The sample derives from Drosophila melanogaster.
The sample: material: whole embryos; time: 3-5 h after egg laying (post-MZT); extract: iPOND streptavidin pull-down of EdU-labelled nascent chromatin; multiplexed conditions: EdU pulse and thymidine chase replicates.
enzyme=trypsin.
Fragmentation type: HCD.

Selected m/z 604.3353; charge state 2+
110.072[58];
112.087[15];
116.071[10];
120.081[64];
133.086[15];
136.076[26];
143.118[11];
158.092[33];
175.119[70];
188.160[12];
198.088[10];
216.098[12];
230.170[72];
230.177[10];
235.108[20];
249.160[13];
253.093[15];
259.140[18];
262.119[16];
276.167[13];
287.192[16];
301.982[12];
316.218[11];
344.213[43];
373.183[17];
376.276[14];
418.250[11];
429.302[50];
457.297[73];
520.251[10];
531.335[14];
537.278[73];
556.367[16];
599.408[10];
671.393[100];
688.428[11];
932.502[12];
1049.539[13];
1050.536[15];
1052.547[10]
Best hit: [+229.1629]-GGIVDFNTR [99%]
Chemical formula: C50[13C]4H87N14[15N]O16
Monoisotopic mass: 1206.6560 Da
Precursor error: +0.1 ppm
Matched intensity: 71%
Cleavages seen: 7 of 8
Protein match: Ferritin light chain (Fer2LCH, Q9VA83)
Position in protein: 115-123
Protein's organism: Drosophila melanogaster
Order not fixed by the main ion series: F6-N7
Labelled peaks: 112.087 (imm(R-NH3)) | 120.081 (imm(F)) | 158.092 (y1-NH3) | 175.119 (y1) | 198.088 (internal-NT-H2O) | 216.098 (internal-NT) | 230.170 (cleaved tag) | 259.140 (y2-NH3) | 262.119 (internal-FN) | 276.167 (y2) | 287.192 (b1) | 316.218 (a2) | 344.213 (b2) | 373.183 (y3-NH3) | 429.302 (a3) | 457.297 (b3) | 520.251 (y4-NH3) | 537.278 (y4) | 556.367 (b4) | 671.393 (b5) | 932.502 (b7)